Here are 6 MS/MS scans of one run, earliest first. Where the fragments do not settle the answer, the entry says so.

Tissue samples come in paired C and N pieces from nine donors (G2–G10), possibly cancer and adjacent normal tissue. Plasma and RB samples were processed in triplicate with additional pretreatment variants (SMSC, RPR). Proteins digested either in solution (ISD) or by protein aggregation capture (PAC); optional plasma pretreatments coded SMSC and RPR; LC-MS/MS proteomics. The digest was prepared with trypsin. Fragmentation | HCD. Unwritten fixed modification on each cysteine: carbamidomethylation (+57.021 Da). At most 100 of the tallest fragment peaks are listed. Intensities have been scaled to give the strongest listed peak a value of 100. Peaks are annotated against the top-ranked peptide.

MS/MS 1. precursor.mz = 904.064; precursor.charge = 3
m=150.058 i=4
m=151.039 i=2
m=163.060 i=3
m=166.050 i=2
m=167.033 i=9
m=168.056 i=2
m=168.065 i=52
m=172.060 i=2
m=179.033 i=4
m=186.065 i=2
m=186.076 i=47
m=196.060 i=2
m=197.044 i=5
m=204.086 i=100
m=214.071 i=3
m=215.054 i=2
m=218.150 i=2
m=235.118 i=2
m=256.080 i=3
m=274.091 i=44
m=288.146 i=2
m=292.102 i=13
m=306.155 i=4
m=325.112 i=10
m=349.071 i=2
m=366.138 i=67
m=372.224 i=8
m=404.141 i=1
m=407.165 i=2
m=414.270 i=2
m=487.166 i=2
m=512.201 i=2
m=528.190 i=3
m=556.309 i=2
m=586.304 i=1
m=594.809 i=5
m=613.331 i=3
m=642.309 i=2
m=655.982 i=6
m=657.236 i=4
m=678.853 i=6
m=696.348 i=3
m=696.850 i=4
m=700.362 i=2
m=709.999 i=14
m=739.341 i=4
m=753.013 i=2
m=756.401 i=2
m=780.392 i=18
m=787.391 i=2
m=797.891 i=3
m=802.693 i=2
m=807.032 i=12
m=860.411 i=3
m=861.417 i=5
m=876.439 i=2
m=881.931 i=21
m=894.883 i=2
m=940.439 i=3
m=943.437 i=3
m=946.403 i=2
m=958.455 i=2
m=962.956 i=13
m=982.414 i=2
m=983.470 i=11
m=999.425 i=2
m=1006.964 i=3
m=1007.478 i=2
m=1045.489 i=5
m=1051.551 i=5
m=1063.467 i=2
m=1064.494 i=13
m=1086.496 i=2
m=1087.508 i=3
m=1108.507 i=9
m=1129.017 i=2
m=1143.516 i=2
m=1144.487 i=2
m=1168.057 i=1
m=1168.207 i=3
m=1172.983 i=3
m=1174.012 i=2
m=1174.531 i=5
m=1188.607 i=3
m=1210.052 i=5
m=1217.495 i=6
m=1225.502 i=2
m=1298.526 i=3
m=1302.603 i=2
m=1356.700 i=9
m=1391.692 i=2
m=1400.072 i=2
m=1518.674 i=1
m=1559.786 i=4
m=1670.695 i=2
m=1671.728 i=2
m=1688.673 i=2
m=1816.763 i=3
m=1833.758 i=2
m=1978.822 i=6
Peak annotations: no ion series assigned
Peptide matches: no reliable match

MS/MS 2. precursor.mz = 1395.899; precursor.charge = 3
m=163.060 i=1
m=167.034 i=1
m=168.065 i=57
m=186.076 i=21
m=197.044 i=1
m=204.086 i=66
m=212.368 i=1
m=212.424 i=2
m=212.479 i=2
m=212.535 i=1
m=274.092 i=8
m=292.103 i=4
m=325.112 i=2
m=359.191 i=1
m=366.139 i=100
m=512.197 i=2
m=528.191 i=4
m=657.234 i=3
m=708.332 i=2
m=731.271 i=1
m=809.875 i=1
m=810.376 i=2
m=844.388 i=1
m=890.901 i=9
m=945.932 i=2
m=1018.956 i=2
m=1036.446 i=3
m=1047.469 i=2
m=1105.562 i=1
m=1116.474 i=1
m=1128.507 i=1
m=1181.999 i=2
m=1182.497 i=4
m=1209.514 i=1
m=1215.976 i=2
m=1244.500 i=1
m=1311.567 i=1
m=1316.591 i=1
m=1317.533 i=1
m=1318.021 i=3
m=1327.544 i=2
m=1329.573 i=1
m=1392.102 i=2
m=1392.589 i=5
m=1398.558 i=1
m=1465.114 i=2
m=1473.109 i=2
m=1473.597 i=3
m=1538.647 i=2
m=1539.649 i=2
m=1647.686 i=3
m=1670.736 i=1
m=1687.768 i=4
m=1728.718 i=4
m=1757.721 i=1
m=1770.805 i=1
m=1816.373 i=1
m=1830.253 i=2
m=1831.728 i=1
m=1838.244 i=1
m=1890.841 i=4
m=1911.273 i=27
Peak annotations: 359.191 is y3+ +PDK, 1116.474 is y10+, 1316.591 is y12+ +SI, 708.332 is y13++ +V, 1329.573 is b13+, 1311.567 is b13-H2O+, 168.065 is HexNAc-2H2O oxonium, 186.076 is HexNAc-H2O oxonium, 204.086 is HexNAc oxonium, 274.092 is NeuAc-H2O oxonium, 292.103 is NeuAc oxonium, 366.139 is HexHexNAc oxonium, 512.197 is HexHexNAcFuc oxonium, 528.191 is Hex2HexNAc oxonium, 657.234 is HexHexNAcNeuAc oxonium, 844.388 is Y0++, 945.932 is Y1++, 1018.956 is Y1+Fuc++, 1047.469 is Y2++, 1209.514 is Y4++, 1687.768 is Y0+, 1890.841 is Y1+
Peptide matches:
1. NASVSISHNSCTAPDK plus an N-glycan near 2497 Da; its composition is open, taking the precursor as the M+1 isotope peak [90%]

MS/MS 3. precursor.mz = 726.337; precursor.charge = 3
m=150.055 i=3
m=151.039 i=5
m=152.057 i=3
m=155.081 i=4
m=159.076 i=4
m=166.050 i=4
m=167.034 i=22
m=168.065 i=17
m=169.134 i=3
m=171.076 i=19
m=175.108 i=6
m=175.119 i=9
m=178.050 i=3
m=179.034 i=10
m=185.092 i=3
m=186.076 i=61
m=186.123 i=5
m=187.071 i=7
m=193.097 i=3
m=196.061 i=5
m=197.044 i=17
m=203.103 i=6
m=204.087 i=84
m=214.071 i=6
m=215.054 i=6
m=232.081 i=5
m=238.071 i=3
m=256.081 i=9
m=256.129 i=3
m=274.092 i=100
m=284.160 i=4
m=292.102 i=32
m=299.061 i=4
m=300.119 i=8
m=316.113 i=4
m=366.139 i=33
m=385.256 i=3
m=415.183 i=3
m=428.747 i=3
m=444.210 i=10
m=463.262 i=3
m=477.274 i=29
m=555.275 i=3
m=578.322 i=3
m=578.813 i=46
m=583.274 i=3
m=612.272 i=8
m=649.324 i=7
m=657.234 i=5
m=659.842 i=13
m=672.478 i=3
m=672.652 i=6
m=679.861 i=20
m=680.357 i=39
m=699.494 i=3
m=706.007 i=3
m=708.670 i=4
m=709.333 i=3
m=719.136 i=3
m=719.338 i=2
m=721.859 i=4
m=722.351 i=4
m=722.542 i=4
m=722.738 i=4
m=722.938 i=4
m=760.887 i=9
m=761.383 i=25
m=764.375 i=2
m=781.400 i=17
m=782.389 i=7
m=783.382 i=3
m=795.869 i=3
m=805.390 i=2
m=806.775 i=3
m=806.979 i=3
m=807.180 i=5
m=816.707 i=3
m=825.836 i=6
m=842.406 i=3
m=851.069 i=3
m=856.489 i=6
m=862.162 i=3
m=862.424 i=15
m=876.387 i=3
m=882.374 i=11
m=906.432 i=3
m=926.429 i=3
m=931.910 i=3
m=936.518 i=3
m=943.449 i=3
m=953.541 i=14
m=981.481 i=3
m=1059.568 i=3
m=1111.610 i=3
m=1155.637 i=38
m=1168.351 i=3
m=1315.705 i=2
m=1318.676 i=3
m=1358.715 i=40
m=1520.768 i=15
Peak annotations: 175.119 is y1+ +R, 385.256 is y3+ +PI, 856.489 is y8+, 428.747 is y8++, 953.541 is y9+ +P, 477.274 is y9++, 203.103 is b2+ +TT, 936.518 is y9-NH3+, 185.092 is b2-H2O+, 175.108 is a2+, 168.065 is HexNAc-2H2O oxonium, 186.076 is HexNAc-H2O oxonium, 204.087 is HexNAc oxonium, 274.092 is NeuAc-H2O oxonium, 292.102 is NeuAc oxonium, 366.139 is HexHexNAc oxonium, 578.322 is Y0++, 657.234 is HexHexNAcNeuAc oxonium, 679.861 is Y1++, 1155.637 is Y0+, 1358.715 is Y1+
Peptide matches:
1. TTPPTTATPIR and O-linked sugar of composition HexNAc2Hex2NeuAc1 (+1021.360 Da), position not fixed by the fragments [90%]

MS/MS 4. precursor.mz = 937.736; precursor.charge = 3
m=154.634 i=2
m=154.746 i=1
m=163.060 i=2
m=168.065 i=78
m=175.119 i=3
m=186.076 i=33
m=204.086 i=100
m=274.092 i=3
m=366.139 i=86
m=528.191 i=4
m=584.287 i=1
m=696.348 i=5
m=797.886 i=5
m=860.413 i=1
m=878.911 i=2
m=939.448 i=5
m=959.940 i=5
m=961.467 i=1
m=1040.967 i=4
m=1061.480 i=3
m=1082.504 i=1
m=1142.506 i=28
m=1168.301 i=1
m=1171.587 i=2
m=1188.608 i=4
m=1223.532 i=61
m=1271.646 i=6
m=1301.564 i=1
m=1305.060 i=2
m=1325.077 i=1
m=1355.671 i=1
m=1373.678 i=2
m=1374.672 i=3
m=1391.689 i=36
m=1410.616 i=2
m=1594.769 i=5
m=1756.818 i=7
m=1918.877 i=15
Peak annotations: 175.119 is y1+ +R, 584.287 is y5+, 961.467 is y8+ +YTL, 860.413 is b8-NH3+, 168.065 is HexNAc-2H2O oxonium, 186.076 is HexNAc-H2O oxonium, 204.086 is HexNAc oxonium, 366.139 is HexHexNAc oxonium, 528.191 is Hex2HexNAc oxonium, 696.348 is Y1++, 797.886 is Y2++, 878.911 is Y3++, 959.940 is Y4++, 1040.967 is Y5++, 1188.608 is Y0+, 1391.689 is Y1+, 1594.769 is Y2+, 1756.818 is Y3+, 1918.877 is Y4+
Peptide matches:
1. LN(HexNAc4Hex5)YTLSQGHR [90%]
Modifications: an N-glycan of composition HexNAc4Hex5 on N2
Chemical formula: C113H183N21O61
Explained intensity: 76%
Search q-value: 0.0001

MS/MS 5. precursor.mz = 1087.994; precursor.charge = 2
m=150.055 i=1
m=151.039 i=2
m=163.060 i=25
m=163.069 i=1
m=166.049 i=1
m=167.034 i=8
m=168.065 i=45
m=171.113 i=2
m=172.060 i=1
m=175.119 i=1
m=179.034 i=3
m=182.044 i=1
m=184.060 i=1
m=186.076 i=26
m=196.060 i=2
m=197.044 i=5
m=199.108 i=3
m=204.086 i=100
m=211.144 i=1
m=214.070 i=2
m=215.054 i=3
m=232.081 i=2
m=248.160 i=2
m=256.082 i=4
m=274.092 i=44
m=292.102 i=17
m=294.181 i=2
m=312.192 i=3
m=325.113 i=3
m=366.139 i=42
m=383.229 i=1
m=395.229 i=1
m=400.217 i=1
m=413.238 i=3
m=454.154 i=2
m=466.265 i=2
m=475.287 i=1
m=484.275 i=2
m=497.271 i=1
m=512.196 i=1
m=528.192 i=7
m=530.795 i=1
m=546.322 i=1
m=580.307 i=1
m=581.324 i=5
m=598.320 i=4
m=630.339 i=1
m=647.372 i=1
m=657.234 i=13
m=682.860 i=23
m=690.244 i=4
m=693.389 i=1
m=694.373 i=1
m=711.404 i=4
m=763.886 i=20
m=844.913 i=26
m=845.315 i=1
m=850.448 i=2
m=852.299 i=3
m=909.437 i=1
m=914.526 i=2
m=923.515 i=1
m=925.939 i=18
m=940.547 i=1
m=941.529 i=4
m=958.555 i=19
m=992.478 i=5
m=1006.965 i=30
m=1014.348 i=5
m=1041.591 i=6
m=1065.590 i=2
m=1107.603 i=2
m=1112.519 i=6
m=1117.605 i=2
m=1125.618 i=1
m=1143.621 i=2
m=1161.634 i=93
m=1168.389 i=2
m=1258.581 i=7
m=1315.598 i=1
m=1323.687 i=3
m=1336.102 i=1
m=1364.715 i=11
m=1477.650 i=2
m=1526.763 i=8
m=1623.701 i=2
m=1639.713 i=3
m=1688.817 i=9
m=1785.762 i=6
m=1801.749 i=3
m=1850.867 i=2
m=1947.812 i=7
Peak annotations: 248.160 is y2+ +TK, 475.287 is y4+ +NI, 546.322 is y5+ +A, 647.372 is y6+ +T, 199.108 is b2+ +TP, 312.192 is b3+ +L, 413.238 is b4+ +T, 484.275 is b5+ +A, 598.320 is b6+ +N, 711.404 is b7+ +I, 630.339 is y6-NH3+, 294.181 is b3-H2O+, 395.229 is b4-H2O+, 466.265 is b5-H2O+, 580.307 is b6-H2O+, 693.389 is b7-H2O+, 694.373 is b7-NH3+, 171.113 is a2+, 168.065 is HexNAc-2H2O oxonium, 186.076 is HexNAc-H2O oxonium, 204.086 is HexNAc oxonium, 366.139 is HexHexNAc oxonium, 528.192 is Hex2HexNAc oxonium, 581.324 is Y1++, 682.860 is Y2++, 763.886 is Y3++, 844.913 is Y4++, 925.939 is Y5++, 958.555 is Y0+, 1161.634 is Y1+, 1364.715 is Y2+, 1526.763 is Y3+, 1688.817 is Y4+, 1850.867 is Y5+, 211.144 is internal PL, 383.229 is internal PLTA, 400.217 is internal LTAN, 497.271 is internal PLTAN
Peptide matches:
1. TPLTANITK, glycosylated (about 1216 Da of glycan, composition uncertain) [90%]

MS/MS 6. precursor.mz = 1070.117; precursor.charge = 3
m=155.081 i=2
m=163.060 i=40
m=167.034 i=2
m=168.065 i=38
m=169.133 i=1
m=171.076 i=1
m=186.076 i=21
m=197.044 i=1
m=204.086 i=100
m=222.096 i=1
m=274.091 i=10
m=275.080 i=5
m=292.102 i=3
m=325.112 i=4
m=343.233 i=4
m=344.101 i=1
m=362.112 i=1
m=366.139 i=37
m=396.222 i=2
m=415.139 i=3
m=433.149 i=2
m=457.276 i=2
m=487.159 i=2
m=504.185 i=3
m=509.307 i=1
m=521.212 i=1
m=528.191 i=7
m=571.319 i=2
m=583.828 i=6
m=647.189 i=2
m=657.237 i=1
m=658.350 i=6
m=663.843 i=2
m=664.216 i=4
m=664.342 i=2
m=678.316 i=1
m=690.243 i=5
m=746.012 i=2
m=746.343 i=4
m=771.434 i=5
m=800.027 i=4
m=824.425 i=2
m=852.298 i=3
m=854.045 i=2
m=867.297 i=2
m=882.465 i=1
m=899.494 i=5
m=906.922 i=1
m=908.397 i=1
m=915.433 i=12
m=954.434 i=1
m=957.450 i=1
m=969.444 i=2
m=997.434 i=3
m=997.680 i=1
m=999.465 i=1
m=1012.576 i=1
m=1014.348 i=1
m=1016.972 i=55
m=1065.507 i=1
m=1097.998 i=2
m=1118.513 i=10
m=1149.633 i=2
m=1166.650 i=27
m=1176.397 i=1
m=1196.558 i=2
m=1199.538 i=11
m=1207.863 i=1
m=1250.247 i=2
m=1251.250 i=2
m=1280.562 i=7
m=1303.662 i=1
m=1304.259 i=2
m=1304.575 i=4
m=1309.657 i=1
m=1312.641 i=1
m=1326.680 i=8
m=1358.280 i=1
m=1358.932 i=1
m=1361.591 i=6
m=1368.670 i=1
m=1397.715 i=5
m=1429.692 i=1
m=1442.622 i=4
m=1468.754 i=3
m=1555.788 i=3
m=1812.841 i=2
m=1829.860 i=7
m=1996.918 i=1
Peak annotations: 343.233 is y3+ +PVK, 457.276 is y4+ +N, 571.319 is y5+ +N, 658.350 is y6+ +S, 771.434 is y7+ +L, 899.494 is y8+ +Q, 1012.576 is y9+ +L, 1166.650 is y11+ +PG, 583.828 is y11++, 1326.680 is y12+ +C, 663.843 is y12++, 1397.715 is y13+ +A, 1468.754 is y14+ +A, 1555.788 is y15+ +S, 275.080 is b2+ +NC, 362.112 is b3+ +S, 433.149 is b4+ +A, 504.185 is b5+ +A, 664.216 is b6+ +C, 882.465 is y8-NH3+, 1149.633 is y11-NH3+, 1309.657 is y12-NH3+, 344.101 is b3-H2O+, 415.139 is b4-H2O+, 487.159 is b5-NH3+, 647.189 is b6-NH3+, 168.065 is HexNAc-2H2O oxonium, 186.076 is HexNAc-H2O oxonium, 204.086 is HexNAc oxonium, 366.139 is HexHexNAc oxonium, 528.191 is Hex2HexNAc oxonium, 678.316 is Y1+++, 746.012 is Y2+++, 800.027 is Y3+++, 854.045 is Y4+++, 915.433 is Y0++, 1016.972 is Y1++, 1118.513 is Y2++, 1199.538 is Y3++, 1280.562 is Y4++, 1361.591 is Y5++, 1829.860 is Y0+, 155.081 is internal PG, 396.222 is internal PGLQ, 509.307 is internal PGLQL, 664.342 is y12++ isotope, 746.343 is Y2+++ isotope
Peptide matches:
1. NCSAACPGLQLSNNPVK, glycosylated (about 1378 Da of glycan, composition uncertain) [90%]